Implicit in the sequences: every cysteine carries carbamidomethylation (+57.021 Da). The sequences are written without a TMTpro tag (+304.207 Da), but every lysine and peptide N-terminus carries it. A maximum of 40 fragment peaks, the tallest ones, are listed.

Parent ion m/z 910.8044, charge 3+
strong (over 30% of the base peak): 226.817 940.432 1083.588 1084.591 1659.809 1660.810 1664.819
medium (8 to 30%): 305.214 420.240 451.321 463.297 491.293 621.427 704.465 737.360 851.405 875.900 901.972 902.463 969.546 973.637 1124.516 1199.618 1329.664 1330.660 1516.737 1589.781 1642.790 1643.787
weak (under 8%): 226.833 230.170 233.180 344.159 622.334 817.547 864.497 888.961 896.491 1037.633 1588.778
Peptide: DFGGSGDPSPYTAHGVLM[Oxidation]GIK (confidence 0.90)
PTMs: oxidation on M18; Elemental formula: C109[13C]14H190N26[15N]4O37S; Monoisotopic mass: 2729.3980 Da; Mass error: -2.4 ppm; Share of listed intensity explained: 21%; Bond coverage: 7 of 20; Protein: Leucine dehydrogenase (Bd2028, Q6MLI1); Residues: 145-165; Residues whose order the peaks leave open: F2-D7, P8-S9, P10-H14, V16-M18, G19-I20
Peak assignments:
y1	451.32
y3	621.43
y7	1037.63
b1	420.24
b7	940.43
b9	1124.52
b15^2	875.90
y4-CH4SO	704.47
y5-CH4SO	817.55
y7-CH4SO	973.64
whole tag	305.21
Likely co-fragmented peptide: WMDNPQQLNTLR (2+, m/z 910.47): b2 622.33, b3 737.36, b4 851.41, y8 969.55, y9 1083.59, y11 1329.66

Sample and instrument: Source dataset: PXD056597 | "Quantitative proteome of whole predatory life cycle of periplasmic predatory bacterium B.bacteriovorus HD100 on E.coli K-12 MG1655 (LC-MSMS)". Biological source: Bdellovibrio bacteriovorus HD100. Proteins were digested with trypsin. What were the spectra measured on? Orbitrap Fusion Lumos.